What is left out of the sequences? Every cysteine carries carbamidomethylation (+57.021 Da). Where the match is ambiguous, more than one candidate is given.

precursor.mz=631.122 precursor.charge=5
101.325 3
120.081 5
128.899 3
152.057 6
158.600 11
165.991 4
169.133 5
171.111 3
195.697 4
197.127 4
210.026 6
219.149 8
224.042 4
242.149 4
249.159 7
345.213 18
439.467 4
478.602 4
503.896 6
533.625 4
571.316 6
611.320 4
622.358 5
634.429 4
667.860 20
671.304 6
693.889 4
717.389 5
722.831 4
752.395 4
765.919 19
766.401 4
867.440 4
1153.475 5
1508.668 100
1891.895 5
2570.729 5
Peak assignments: 120.08 is imm F | 169.13 is int(PV-CO) | 171.11 is int(GI) | 197.13 is int(PV) | 249.16 is y5-H2O++ | 345.21 is y3 | 611.32 is b11++ | 667.86 is b12++ | 765.92 is b14++ | 867.44 is b8 | 1508.67 is y13
Match: TFAHVDPVKEPIPVIPTCHYM[+15.9949]MGGIPTK, about even, 45%; or TFAHVDPVKEPIPVIPTCHYMM[+15.9949]GGIPTK, about even, 45%
These differ only in where the modification sits.
Protein: Succinate dehydrogenase flavoprotein subunit (sdhA, P0AC43); Species: Escherichia coli; Observed mass: 3150.574 Da

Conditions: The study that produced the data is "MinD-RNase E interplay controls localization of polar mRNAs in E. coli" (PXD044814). Sample origin: Escherichia coli. enzyme=trypsin. Mass spectrometer used: Q Exactive Plus. Processing: isotope clusters collapsed and converted to charge 1; other peaks left as measured.